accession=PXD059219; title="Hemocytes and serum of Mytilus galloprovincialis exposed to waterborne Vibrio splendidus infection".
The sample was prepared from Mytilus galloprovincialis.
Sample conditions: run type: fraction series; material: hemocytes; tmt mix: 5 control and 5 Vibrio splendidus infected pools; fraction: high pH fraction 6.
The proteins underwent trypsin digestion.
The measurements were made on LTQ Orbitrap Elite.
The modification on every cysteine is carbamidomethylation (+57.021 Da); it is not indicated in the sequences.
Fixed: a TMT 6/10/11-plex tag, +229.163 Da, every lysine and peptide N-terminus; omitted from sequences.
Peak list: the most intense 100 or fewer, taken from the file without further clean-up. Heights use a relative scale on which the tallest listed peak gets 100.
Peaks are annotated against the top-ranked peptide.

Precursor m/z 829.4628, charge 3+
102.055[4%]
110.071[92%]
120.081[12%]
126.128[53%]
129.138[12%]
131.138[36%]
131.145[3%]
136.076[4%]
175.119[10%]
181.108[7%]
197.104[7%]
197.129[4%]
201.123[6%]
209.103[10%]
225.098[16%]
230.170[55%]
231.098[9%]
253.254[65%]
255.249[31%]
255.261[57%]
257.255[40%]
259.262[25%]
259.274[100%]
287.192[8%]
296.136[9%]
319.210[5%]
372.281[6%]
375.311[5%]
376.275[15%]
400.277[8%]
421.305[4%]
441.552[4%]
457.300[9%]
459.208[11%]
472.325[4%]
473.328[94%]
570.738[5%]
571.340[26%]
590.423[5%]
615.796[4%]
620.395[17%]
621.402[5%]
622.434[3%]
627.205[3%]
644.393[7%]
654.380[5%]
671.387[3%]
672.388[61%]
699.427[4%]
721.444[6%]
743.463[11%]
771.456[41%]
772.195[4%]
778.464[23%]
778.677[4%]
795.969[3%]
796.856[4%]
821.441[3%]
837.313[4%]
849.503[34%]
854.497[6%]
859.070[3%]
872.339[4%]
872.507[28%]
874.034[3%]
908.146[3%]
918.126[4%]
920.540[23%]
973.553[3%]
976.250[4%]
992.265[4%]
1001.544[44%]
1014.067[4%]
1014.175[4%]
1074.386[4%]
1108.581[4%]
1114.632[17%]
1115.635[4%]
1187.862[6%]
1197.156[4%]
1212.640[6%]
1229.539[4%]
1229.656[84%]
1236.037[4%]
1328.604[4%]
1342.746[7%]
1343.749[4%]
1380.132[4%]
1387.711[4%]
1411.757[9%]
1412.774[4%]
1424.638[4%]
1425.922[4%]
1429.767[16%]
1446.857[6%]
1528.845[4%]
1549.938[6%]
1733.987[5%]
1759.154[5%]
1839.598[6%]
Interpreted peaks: 376.275 [y1 +K]; 473.328 [y2 +P]; 620.395 [y3 +F]; 721.444 [y4 +T]; 778.464 [y5 +G]; 849.503 [y6 +A]; 920.540 [y7 +A]; 287.192 [b1 +G]; 400.277 [b2 +L]; 457.300 [b3 +G]; 571.340 [b4 +N]; 672.388 [b5 +T]; 771.456 [b6 +V]; 872.507 [b7 +T]; 1001.544 [b8 +E]; 1114.632 [b9 +L]; 1229.656 [b10 +D]; 1342.746 [b11 +I]; 1429.767 [b12 +S]; 654.380 [b5-18]; 854.497 [b7-18]; 1212.640 [b10-17]; 1411.757 [b12-18]; 372.281 [a2]; 644.393 [a5]; 743.463 [a6]; 973.553 [a8]; 181.108 [int. HA-28]; 197.104 [int. SH-28]; 201.123 [int. TV]; 209.103 [int. HA]; 225.098 [int. SH]; 231.098 [int. TE]; 296.136 [int. SHA]; 459.208 [int. TELD]; 102.055 [E immonium]; 110.071 [H immonium]; 120.081 [F immonium]; 230.170 [cleaved tag]; 126.128 [reporter ion]; 129.138 [reporter ion]; 131.138 [reporter ion]; 131.145 [reporter ion]; 621.402 [y3 M+1]; 1115.635 [b9 M+1]; 1343.749 [b11 M+1]
Candidates, best first: {"GLGNTVTELDISHAAGTFPK": "99%"}
Calculated mass: 2485.3582 Da; Mass error: +3.4 ppm; Intensity explained: 65%; Source protein: DNA helicase MCM9 (MGAL_10B007533, A0A8B6C0A4); Location: 62-81; Protein's organism: Mytilus galloprovincialis; Measured neutral mass: 2485.367 Da; Order not shown by the fragments: none